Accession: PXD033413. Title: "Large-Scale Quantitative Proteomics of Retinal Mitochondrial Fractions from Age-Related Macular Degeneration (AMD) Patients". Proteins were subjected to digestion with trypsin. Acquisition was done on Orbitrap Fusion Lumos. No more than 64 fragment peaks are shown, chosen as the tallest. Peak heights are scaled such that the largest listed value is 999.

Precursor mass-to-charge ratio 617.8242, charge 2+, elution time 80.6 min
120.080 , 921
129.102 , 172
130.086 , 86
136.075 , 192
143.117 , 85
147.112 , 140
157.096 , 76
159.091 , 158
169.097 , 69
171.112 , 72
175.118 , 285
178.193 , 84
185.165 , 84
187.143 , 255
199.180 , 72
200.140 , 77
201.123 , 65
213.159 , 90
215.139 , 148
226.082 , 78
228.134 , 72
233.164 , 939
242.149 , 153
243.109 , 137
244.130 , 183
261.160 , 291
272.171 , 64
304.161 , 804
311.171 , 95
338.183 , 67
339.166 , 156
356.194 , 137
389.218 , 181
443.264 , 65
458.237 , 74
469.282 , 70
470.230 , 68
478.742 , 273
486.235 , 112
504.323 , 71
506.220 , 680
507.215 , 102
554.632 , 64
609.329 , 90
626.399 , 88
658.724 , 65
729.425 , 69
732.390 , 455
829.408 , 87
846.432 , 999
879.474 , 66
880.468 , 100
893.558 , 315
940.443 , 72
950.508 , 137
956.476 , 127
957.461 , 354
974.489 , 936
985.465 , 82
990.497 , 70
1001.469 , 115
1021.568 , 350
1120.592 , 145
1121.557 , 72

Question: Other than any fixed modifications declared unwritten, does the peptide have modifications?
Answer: No, nothing to report.

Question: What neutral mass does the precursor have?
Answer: 1233.634 Da; that is (m/z − 1.00728) times 2.

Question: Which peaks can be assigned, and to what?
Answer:
mz,ion
120.08,imm. F
175.12,y1
200.14,int NL-CO
201.12,int LS
228.13,int NL
233.16,a2
242.15,int LQ
243.11,int QN
261.16,b2
304.16,y2
356.19,int LQN
389.22,b3
478.74,y8-H2O^2+
486.24,b4-NH3
506.22,y4
729.43,b6
732.39,y6
829.41,y7-NH3
846.43,y7
956.48,y8-H2O
957.46,y8-NH3
974.49,y8

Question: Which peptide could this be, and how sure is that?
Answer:
  FLQNLLSDER: 99%